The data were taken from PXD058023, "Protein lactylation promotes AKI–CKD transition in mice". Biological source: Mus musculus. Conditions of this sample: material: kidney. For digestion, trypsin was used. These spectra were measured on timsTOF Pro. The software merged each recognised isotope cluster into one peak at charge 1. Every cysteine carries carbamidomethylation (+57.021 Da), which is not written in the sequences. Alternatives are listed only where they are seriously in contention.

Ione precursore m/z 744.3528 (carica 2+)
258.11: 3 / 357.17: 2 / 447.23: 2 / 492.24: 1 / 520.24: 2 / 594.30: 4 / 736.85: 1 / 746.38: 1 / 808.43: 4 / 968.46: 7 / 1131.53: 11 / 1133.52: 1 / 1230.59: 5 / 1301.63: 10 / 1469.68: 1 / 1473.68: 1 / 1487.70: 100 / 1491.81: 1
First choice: GEAVYCK(+86.04)FHYK (0.90)
Chemical formula: C69H98N16O19S
Monoisotopic mass: 1486.6915 Da
Measured neutral mass: 1486.691 Da
Termini: one end was not made by the enzyme
Peak labels:
258.11: 3 b3 / 357.17: 2 b4 / 447.23: 2 y3 / 492.24: 1 unassigned / 520.24: 2 b5 / 594.30: 4 y4 / 736.85: 1 unassigned / 746.38: 1 unassigned / 808.43: 4 y5 / 968.46: 7 y6 / 1131.53: 11 y7 / 1133.52: 1 unassigned / 1230.59: 5 y8 / 1301.63: 10 y9 / 1469.68: 1 unassigned / 1473.68: 1 unassigned / 1487.70: 100 p / 1491.81: 1 unassigned